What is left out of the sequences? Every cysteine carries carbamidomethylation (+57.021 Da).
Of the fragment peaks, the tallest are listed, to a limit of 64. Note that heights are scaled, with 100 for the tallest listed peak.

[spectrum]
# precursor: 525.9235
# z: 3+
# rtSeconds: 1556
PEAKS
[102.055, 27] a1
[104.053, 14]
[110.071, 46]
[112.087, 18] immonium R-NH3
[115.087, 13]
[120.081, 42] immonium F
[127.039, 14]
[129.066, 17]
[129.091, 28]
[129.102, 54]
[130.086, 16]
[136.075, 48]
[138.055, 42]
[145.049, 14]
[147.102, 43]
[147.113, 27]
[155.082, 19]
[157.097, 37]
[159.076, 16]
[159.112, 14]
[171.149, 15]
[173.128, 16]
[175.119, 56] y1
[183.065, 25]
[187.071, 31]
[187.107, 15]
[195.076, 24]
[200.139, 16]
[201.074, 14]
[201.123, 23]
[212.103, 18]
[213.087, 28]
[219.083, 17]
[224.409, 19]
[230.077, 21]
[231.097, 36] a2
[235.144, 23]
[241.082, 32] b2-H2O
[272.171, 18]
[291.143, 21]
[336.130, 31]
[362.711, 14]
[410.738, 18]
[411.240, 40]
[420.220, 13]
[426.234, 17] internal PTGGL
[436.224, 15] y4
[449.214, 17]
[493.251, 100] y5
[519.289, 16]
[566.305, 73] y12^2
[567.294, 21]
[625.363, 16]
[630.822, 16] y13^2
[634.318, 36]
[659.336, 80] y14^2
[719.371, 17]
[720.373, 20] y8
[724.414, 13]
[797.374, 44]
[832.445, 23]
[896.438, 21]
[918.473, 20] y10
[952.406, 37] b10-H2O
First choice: EEGEGRPTGGLGGGFR
Confidence in the match: 0.99
Mods: none
Formula: C65H102N22O24
Calculated mass: 1574.7437 Da
Error: +3.1 ppm
Matched intensity: 34%
Source protein: Uncharacterized protein (CHLRE_16g688050v5, A0A2K3CUK8)
Protein positions: 84-99
Measured neutral mass: 1574.749 Da
Order not fixed by the main ion series: G5-R6, P7-T8, G9-L11, G13-F15
Apparently also in the isolation window: GVVYDVSASR, 2+, precursor 526.78. Ions: 157.097: b2; 420.220: y4; 519.289: y5; 634.318: y6; 797.374: y7; 896.438: y8

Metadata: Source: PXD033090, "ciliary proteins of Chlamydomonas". The sample comes from Chlamydomonas reinhardtii. Recorded for this sample: strain: 21gr (CC-1690, mt+); genotype: wild type; material: cilia. The protease used was trypsin. Data were collected with HCD fragmentation on Q Exactive HF.